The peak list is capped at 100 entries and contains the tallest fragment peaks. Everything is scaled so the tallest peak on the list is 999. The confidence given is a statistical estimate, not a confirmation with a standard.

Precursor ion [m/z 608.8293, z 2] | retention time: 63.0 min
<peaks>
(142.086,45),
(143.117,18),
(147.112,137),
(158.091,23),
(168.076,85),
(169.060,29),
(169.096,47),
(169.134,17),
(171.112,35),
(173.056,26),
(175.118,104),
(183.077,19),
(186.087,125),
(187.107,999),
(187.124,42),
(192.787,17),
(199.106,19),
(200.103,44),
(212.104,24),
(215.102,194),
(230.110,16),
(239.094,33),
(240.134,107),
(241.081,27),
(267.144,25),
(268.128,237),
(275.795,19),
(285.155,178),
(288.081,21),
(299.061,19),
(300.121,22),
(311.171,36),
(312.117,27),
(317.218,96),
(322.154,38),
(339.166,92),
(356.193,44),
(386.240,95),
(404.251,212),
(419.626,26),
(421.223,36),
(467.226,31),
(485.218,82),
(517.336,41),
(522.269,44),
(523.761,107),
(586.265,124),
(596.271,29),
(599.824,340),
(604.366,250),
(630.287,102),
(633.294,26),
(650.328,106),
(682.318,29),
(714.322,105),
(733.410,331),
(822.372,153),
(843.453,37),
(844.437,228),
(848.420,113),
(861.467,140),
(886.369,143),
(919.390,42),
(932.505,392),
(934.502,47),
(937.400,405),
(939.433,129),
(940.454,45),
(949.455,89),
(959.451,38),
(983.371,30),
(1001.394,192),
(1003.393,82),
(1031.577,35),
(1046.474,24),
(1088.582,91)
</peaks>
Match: QGVAQESISGIK - confident, 99%
Modified residues: none; Molecular formula: C51H89N15O19; Monoisotopic mass: 1215.6459 Da; Mass error: -1.5 ppm; Matched intensity: 45%; Measured neutral mass: 1215.644 Da
Identified fragments: 932.505 y9; 599.824 prec-H2O 2+; 733.410 y7; 604.366 y6; 268.128 b3-NH3; 844.437 y8-NH3; 404.251 y4; 285.155 b3; 861.467 y8; 147.112 y1; 186.087 b2; 317.218 y3; 386.240 y4-H2O; 339.166 b4-NH3; 1088.582 y11; 168.076 b2-H2O; 200.103 internal AQ; 356.193 b4; 517.336 y5; 843.453 y8-H2O; 1031.577 y10; 171.112 internal VA; 467.226 b5-NH3; 169.060 b2-NH3; 682.318 b7-H2O; 596.271 b6-NH3; 267.144 b3-H2O; 158.091 a2; 143.117 internal VA-CO
Looks chimeric with: DVDGDQTYM[Oxidation]R, charge 2, m/z 608.25; its peaks: 175.118 y1; 215.102 b2; 322.154 y2; 485.218 y3; 586.265 y4; 714.322 y5; 886.369 y7; 1001.394 y8

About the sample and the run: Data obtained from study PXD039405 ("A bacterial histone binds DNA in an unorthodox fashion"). Sample conditions: organism: Bdellovibrio bacteriovorus; material: cells; extract: whole cell extract; method: Q Exactive, HCD, 120 min gradient. The enzyme used for digestion was trypsin. Tandem mass spectra were obtained by HCD.